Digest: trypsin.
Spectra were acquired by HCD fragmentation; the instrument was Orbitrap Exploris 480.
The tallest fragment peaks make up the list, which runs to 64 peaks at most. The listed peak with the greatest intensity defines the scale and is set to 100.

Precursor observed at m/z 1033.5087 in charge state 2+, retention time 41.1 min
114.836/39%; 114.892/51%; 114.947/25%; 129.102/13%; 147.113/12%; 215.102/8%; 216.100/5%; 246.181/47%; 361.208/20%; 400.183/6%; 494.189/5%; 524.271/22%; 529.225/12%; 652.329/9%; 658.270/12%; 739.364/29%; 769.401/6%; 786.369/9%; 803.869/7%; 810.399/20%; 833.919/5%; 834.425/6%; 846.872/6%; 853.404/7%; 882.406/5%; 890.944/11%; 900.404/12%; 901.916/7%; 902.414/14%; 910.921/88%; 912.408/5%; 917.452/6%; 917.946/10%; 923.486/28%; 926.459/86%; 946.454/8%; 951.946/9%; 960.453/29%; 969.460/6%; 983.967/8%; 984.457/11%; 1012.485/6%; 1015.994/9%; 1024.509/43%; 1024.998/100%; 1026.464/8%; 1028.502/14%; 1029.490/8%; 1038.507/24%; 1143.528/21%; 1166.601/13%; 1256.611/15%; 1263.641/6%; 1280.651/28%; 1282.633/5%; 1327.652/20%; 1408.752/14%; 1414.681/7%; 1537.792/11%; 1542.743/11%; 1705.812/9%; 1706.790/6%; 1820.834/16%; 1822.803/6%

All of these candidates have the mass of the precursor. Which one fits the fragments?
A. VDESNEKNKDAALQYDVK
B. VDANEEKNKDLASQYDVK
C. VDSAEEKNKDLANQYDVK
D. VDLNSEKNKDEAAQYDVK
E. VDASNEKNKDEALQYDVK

B - VDANEEKNKDLASQYDVK. Matched b and y ions: 15 for A, 35 for B, 15 for C, 15 for D and 16 for E.

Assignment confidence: 99%
Labelled peaks: y1-H2O at 129.102, y1 at 147.113, b2 at 215.102, internal-SQ at 216.100, y2 at 246.181, y3 at 361.208, b4 at 400.183, internal-SQYD at 494.189, y4 at 524.271, b5 at 529.225, y5 at 652.329, b6 at 658.270, y6 at 739.364, y13++ at 769.401, b7 at 786.369, y7 at 810.399, y14++ at 833.919, y14++ 13C at 834.425, b15++ at 853.404, b8-H2O at 882.406, y15++ at 890.944, b8 at 900.404, b16-H2O++ at 901.916, b16-NH3++ at 902.414, b16++ at 910.921, y16-H2O++ at 917.452, y16-NH3++ at 917.946, y8 at 923.486, y16++ at 926.459, b17-NH3++ at 951.946, b17++ at 960.453, y17++ at 983.967, precursor-H2O++ at 1024.509, precursor-NH3++ at 1024.998, b9 at 1028.502, y9 at 1038.507, b10 at 1143.528, y10 at 1166.601, b11 at 1256.611, y11 at 1280.651, b12 at 1327.652, y12 at 1408.752, b13 at 1414.681, y13 at 1537.792, b14 at 1542.743, b15 at 1705.812, b16 at 1820.834